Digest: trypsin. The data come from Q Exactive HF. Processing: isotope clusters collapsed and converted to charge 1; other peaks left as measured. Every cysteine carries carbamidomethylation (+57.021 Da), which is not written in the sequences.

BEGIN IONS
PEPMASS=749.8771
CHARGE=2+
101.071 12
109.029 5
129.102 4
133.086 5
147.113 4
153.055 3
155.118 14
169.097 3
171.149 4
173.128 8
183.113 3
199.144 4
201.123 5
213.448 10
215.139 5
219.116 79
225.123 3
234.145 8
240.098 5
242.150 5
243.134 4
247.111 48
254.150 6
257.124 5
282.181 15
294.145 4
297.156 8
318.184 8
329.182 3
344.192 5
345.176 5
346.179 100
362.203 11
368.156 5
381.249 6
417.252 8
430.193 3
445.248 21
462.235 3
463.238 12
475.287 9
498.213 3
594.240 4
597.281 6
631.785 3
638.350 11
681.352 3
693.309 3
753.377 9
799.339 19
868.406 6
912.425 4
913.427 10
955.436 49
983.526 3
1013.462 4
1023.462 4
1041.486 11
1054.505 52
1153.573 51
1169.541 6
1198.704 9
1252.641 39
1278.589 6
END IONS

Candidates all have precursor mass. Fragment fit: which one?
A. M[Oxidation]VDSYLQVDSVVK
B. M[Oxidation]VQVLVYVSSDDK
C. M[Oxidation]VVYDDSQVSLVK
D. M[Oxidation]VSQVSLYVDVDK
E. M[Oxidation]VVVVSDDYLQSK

Choose E, M[Oxidation]VVVVSDDYLQSK.

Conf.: 0.99
Peak labels: 346.179 (b3); 219.116 (a2); 1054.505 (y9); 1153.573 (y10); 955.436 (y8); 247.111 (b2); 1252.641 (y11); 445.248 (b4); 282.181 (b3-CH4SO); 101.071 (immonium Q); 362.203 (y3); 638.350 (y5); 753.377 (y6); 475.287 (y4); 417.252 (a4); 234.145 (y2); 318.184 (a3); 381.249 (b4-CH4SO); 868.406 (y7); 345.176 (y3-NH3); 344.192 (y3-H2O); 242.150 (LQ internal); 199.144 (VV internal); 147.113 (y1); 171.149 (VV-CO internal); 129.102 (y1-H2O); 329.182 (LQS internal); 183.113 (b2-CH4SO)